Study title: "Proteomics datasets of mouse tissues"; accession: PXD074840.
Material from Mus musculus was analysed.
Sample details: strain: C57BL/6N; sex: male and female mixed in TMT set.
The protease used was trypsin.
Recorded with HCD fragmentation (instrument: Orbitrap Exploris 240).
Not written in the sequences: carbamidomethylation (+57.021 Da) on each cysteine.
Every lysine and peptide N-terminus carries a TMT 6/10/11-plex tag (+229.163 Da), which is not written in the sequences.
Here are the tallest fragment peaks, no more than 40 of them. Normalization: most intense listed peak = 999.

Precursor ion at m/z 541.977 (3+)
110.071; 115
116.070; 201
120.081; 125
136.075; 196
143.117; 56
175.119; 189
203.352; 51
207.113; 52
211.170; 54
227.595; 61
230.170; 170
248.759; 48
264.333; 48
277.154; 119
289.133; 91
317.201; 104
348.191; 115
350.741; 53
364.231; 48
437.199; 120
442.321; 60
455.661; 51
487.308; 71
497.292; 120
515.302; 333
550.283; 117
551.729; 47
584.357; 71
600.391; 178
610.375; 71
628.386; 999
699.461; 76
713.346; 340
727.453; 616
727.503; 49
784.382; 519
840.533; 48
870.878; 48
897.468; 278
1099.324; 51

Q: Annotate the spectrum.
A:
- 175.119: y1 +R
- 437.199: y3 +MM
- 550.283: y4 +L
- 713.346: y5 +Y
- 784.382: y6 +A
- 897.468: y7 +I
- 317.201: b1 +S
- 515.302: b3 +PT
- 628.386: b4 +L
- 727.453: b5 +V
- 840.533: b6 +I
- 289.133: y2-17
- 497.292: b3-18
- 610.375: b4-18
- 487.308: a3
- 600.391: a4
- 699.461: a5
- 277.154: internal-YL
- 348.191: internal-IAY
- 136.075: Y immonium
- 230.170: tag ion

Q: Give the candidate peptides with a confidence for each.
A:
1. SPTLVIAYLMMR (99%)

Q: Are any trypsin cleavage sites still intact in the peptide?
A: Zero.